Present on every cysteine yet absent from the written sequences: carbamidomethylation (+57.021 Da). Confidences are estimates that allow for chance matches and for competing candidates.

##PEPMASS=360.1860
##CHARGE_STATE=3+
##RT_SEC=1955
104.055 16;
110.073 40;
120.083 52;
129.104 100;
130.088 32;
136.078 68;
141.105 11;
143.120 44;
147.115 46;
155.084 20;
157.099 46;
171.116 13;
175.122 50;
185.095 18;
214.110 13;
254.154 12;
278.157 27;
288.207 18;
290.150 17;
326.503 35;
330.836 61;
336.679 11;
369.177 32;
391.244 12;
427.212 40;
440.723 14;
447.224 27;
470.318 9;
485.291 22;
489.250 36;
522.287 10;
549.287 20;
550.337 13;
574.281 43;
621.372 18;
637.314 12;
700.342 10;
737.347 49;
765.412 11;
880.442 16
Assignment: TPDKDMLMK
Posterior probability: 99%
Calculated monoisotopic mass: 1077.5199 Da; Mass error: +15.1 ppm; Explained intensity: 34%; Bond coverage: 8 of 8; Protein match: Putative HTH-type transcriptional regulator AnsR (BTBSAS_10023, A0A1D2KSM2); Location: 38-46; Order not shown by the fragments: none
Annotation: y(1) 147.115 | y(2) 278.157 | y(3) 391.244 | y(4) 522.287 | y(5) 637.314 | y(6) 765.412 | y(7) 880.442 | y(7)++ 440.723 | y(8)++ 489.250 | y(8)+++ 326.503 | y(1)-H2O 129.104 | y(1)-NH3 130.088 | a(2) 171.116 | int(PDKDML) 700.342 | imm. M 104.055

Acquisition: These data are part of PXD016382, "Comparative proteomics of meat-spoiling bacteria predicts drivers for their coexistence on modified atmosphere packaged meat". The sample: material: bacterial cells; medium: meat simulation medium; time: exponential growth phase. Digestion of the proteins employed trypsin. Recorded with HCD fragmentation (instrument: Q Exactive HF-X).